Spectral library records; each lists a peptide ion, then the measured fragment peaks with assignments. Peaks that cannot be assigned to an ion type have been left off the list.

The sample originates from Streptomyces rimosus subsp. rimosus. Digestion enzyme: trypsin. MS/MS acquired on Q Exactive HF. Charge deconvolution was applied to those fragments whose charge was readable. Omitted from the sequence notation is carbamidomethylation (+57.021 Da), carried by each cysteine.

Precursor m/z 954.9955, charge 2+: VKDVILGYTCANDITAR
158.092=2 = y1-NH3
175.120=13 = y1
211.145=9 = b2-NH3
215.101=5 = internal-DV
228.172=7 = b2
244.128=2 = internal-KD
325.187=2 = b3-H2O
328.188=10 = internal-DVI
343.199=23 = b3
347.202=3 = y3
441.269=3 = internal-DVIL
442.268=14 = b4
456.282=12 = internal-KDVI
460.289=12 = y4
527.353=6 = a5
555.350=12 = b5
668.436=9 = b6
689.350=3 = y6
725.450=2 = b7
760.396=3 = y7
920.429=8 = y8
1021.479=15 = y9
1184.538=20 = y10
1241.560=100 = y11
1354.645=76 = y12
1467.725=39 = y13
1681.834=10 = y15
Certainty: 99%

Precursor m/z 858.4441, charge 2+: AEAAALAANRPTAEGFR
120.081=6 = F immonium
143.081=5 = internal-AA
157.108=5 = y1-H2O
158.091=8 = y1-NH3
173.091=9 = a2
175.120=72 = y1
185.128=3 = internal-AL
201.088=18 = b2
214.118=8 = internal-AAA
256.165=4 = internal-AAL
272.123=28 = b3
315.168=5 = a4
325.150=6 = b4-H2O
327.202=6 = internal-AAAL
343.162=31 = b4
362.181=5 = y3-NH3
379.209=59 = y3
386.201=7 = a5
396.189=6 = b5-H2O
414.198=26 = b5
470.262=6 = b10^2
527.283=22 = b6
595.299=5 = y11^2
598.318=8 = b7
687.368=4 = y13^2
749.898=5 = y15-NH3^2
777.389=41 = y7
849.442=28 = parent-H2O^2
939.502=18 = b10
1030.507=27 = y9-NH3
1101.546=43 = y10-NH3
1118.578=5 = y10
1137.584=4 = b12
1172.585=57 = y11-NH3
1285.667=29 = y12-NH3
1309.684=5 = a14
1337.687=43 = b14
1356.703=15 = y13-NH3
1427.749=7 = y14-NH3
1515.804=100 = y15
1541.788=12 = b16
Certainty: 99%

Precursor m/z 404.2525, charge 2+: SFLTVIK
60.045=12 = a1
72.082=24 = V immonium
74.061=3 = T immonium
84.082=8 = K-NH3 immonium
86.097=85 = L/I immonium
101.108=1 = K immonium
120.081=43 = F immonium
129.103=15 = y1-H2O
130.087=8 = y1-NH3
147.113=22 = y1
173.129=3 = internal-TV-CO
183.113=1 = internal-TV-H2O
185.165=3 = internal-VI-CO
187.145=2 = internal-LT-CO
197.129=5 = internal-LT-H2O
201.124=7 = internal-TV
207.113=100 = a2
213.161=1 = internal-VI
215.139=4 = internal-LT
233.165=16 = internal-FL-CO
235.108=13 = b2
242.186=3 = y2-H2O
260.197=21 = y2
261.161=7 = internal-FL
296.197=20 = internal-LTV-H2O
314.209=6 = internal-LTV
359.266=6 = y3
362.208=1 = internal-FLT
427.293=1 = internal-LTVI
460.314=13 = y4
555.385=3 = y5-H2O
573.398=24 = y5
Certainty: 95%

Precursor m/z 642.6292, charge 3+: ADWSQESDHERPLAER
159.078=3 = a2
159.092=57 = W immonium
175.120=14 = y1
187.072=4 = b2
216.099=2 = internal-SQ
249.099=3 = internal-HE-H2O
267.110=9 = internal-HE
274.119=8 = internal-WS
302.112=2 = internal-DW
355.138=2 = b3-H2O
371.224=1 = y6^2
373.151=3 = b3
460.182=2 = b4
561.787=2 = y9^2
585.340=6 = y5
724.849=5 = y12-H2O^2
741.434=2 = y6
768.367=6 = y13-H2O^2
870.484=3 = y7
990.515=3 = y8-NH3
1007.542=48 = y8
1192.578=2 = y10-NH3
1209.600=23 = y10
1320.626=9 = y11-H2O
1338.642=29 = y11
1449.677=19 = y12-NH3
1466.702=32 = y12
1536.715=15 = y13-NH3
1553.734=100 = y13
1721.803=4 = y14-H2O
1722.787=16 = y14-NH3
1739.811=20 = y14
1854.828=5 = y15
Certainty: 99%